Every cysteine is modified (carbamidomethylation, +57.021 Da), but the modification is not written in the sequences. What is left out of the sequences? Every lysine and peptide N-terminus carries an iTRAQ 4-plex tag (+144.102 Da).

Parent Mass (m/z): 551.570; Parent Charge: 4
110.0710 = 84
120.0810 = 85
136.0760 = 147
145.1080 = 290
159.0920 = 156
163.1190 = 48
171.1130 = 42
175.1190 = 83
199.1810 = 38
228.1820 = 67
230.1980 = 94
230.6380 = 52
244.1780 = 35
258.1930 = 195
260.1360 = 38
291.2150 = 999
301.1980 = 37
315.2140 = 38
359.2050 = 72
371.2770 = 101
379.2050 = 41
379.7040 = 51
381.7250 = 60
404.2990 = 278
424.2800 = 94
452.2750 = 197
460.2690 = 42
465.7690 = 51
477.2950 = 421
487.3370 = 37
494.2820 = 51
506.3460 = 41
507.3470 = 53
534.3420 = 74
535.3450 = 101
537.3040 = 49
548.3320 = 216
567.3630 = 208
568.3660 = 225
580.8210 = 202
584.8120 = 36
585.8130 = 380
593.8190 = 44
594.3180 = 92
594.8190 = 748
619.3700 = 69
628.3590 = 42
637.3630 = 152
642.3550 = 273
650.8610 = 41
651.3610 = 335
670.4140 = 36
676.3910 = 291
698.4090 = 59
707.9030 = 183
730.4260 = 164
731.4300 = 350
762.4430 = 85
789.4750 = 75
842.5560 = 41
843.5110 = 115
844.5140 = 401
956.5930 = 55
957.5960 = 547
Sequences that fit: {"VDMKPAGNSLLLGAAWK": "99%"}
Mods: only the fixed ones; Molecular formula: C92[13C]9H167N24[15N]3O25S; Intensity explained: 50%; Cleavages seen: 13 of 16; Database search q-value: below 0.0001; Observed mass: 2202.251 Da; Order not fixed by the main ion series: M3-K4, P5-A6, N8-S9
Matched peaks:
110.0710 = 84 = none
120.0810 = 85 = none
136.0760 = 147 = none
145.1080 = 290 = cleaved tag
159.0920 = 156 = W immonium
163.1190 = 48 = none
171.1130 = 42 = internal-LG
175.1190 = 83 = none
199.1810 = 38 = none
228.1820 = 67 = none
230.1980 = 94 = none
230.6380 = 52 = y(2)-NH3 2+
244.1780 = 35 = b(1)
258.1930 = 195 = none
260.1360 = 38 = none
291.2150 = 999 = y(1)
301.1980 = 37 = none
315.2140 = 38 = none
359.2050 = 72 = b(2)
371.2770 = 101 = none
379.2050 = 41 = none
379.7040 = 51 = none
381.7250 = 60 = b(4) 2+
404.2990 = 278 = none
424.2800 = 94 = none
452.2750 = 197 = none
460.2690 = 42 = y(2)-NH3
465.7690 = 51 = b(6) 2+
477.2950 = 421 = y(2)
487.3370 = 37 = none
494.2820 = 51 = b(7) 2+
506.3460 = 41 = none
507.3470 = 53 = none
534.3420 = 74 = none
535.3450 = 101 = none
537.3040 = 49 = none
548.3320 = 216 = y(3)
567.3630 = 208 = none
568.3660 = 225 = none
580.8210 = 202 = none
584.8120 = 36 = none
585.8130 = 380 = b(9)-H2O 2+
593.8190 = 44 = none
594.3180 = 92 = none
594.8190 = 748 = b(9) 2+
619.3700 = 69 = y(4)
628.3590 = 42 = none
637.3630 = 152 = none
642.3550 = 273 = b(10)-H2O 2+
650.8610 = 41 = none
651.3610 = 335 = b(10) 2+
670.4140 = 36 = none
676.3910 = 291 = y(5)
698.4090 = 59 = none
707.9030 = 183 = b(11) 2+
730.4260 = 164 = none
731.4300 = 350 = none
762.4430 = 85 = b(4)
789.4750 = 75 = y(6)
842.5560 = 41 = none
843.5110 = 115 = none
844.5140 = 401 = none
956.5930 = 55 = none
957.5960 = 547 = none

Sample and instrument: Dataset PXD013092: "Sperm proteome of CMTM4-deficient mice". Organism: Mus musculus. Sample conditions: material: sperm; itraq mix: Cmtm4 knockout and wild type. Digestion protease: trypsin. Which instrument? Q Exactive.